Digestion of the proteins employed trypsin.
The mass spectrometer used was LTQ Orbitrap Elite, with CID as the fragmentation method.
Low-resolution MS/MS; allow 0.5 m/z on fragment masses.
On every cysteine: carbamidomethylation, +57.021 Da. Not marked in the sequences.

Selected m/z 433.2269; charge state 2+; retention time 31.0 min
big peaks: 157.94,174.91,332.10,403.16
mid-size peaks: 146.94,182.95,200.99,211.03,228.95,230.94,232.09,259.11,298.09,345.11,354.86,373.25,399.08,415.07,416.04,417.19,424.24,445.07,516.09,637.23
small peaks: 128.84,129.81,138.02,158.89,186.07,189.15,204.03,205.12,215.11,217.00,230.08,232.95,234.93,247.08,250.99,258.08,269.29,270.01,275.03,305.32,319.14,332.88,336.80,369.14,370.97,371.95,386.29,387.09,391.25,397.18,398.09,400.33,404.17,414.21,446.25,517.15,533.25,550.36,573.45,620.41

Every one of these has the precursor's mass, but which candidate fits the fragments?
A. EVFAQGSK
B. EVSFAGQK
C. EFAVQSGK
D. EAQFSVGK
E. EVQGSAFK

B fits best. Matched b and y ions: 5 for A, 9 for B, 3 for C, 6 for D and 6 for E.

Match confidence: confident
Ions assigned: 146.94 [y1+], 200.99 [a2+], 211.03 [b2-H2O+], 228.95 [b2+], 258.08 [y2-NH3+], 275.03 [y2+], 298.09 [b3-H2O+], 319.14 [y6++], 332.10 [y3+], 403.16 [y4+], 404.17 [y4+ isotope], 424.24 [parent-H2O++], 550.36 [y5+], 637.23 [y6+]